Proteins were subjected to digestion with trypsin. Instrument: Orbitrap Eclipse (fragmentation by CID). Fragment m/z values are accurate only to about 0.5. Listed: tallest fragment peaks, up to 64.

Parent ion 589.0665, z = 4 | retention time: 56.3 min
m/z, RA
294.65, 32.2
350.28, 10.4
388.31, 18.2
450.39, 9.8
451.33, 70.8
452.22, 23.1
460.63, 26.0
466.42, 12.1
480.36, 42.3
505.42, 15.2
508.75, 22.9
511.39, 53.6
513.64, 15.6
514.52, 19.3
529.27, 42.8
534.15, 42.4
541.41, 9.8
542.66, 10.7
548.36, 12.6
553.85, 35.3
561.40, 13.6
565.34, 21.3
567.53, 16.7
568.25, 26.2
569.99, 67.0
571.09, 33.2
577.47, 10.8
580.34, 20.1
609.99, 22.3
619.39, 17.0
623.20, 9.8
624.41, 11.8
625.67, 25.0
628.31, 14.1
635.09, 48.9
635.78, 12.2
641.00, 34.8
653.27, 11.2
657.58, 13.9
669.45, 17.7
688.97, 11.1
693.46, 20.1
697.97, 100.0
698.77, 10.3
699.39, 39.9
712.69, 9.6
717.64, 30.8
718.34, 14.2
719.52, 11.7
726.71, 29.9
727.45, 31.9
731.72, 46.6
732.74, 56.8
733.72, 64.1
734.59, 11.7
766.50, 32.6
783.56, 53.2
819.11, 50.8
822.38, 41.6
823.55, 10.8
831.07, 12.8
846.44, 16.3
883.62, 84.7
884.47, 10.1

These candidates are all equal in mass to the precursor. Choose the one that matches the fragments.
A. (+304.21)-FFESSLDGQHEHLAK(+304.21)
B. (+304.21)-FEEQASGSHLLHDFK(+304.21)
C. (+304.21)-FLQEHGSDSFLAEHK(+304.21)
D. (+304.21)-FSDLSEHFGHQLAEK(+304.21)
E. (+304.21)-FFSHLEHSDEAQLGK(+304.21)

Option C.

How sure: confident
Annotation: 697.97 y10++, 883.62 b13++, 451.33 y1, 511.39 y11+++, 783.56 b11++, 819.11 b12++, 635.09 b14+++ or y14+++, 480.36 b5++, 822.38 b4, 766.50 y11++, 717.64 y3, 568.25 y7++, 508.75 b6++, 609.99 b8++, 565.34 b2, 693.46 b3, 669.45 y9++, 831.07 y12++, 653.27 b9++, 823.55 b4 iso1